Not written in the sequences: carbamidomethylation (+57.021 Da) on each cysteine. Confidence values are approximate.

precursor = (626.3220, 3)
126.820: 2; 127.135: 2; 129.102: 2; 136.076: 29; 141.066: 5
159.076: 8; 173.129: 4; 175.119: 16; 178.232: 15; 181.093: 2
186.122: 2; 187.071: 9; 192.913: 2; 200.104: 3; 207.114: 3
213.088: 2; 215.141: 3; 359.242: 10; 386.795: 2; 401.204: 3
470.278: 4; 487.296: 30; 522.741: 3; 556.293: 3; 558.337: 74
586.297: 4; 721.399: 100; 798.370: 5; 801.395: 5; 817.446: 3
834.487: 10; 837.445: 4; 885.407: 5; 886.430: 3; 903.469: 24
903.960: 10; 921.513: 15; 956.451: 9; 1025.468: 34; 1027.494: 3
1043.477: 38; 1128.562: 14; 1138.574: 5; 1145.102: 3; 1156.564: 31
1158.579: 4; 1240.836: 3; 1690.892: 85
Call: ADGSVRPDSASLYAQAIR
Probability: 0.99
Molecular formula: C79H129N25O28; Calculated mass: 1875.9439 Da; Precursor mass error: +0.2 ppm; Matched intensity: 87%; Bonds covered: 13 of 17; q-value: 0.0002; Protein match: Menin (LOC113497173, A0A7E5VW90); Location: 305-322; Species: Trichoplusia ni; Measured neutral mass: 1875.944 Da; Order taken from the database: S4-R6, P7-D8, A16-I17
Ion assignments: y1 +R (175.119), y3 +AI (359.242), y4 +Q (487.296), y5 +A (558.337), y6 +Y (721.399), y7 +L (834.487), y8 +S (921.513), y15^2 (817.446), y16 +G (1690.892), y17^2 +D (903.469), b2 +AD (187.071), b6 (586.297), b8 +PD (798.370), b9 +S (885.407), b10 +A (956.451), b11 +S (1043.477), b12 +L (1156.564), y4-NH3 (470.278), y16-NH3^2 (837.445), b11-H2O (1025.468), a2 (159.076), a12 (1128.562), int(AQ) (200.104), int(PD) (213.088), imm(Y) (136.076)

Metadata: The study covers Spodoptera frugiperda and Trichoplusia ni. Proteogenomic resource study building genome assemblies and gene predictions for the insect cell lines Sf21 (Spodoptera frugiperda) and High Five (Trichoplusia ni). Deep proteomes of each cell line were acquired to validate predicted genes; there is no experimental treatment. Conditions of this sample: strain: High Five; material: cells; extract: tryptic peptides, high pH reversed-phase prefractionated; method: MaxQuant Andromeda peak list, HCD FTMS. Digest: trypsin. Note that fragments of known charge are reported as if singly charged.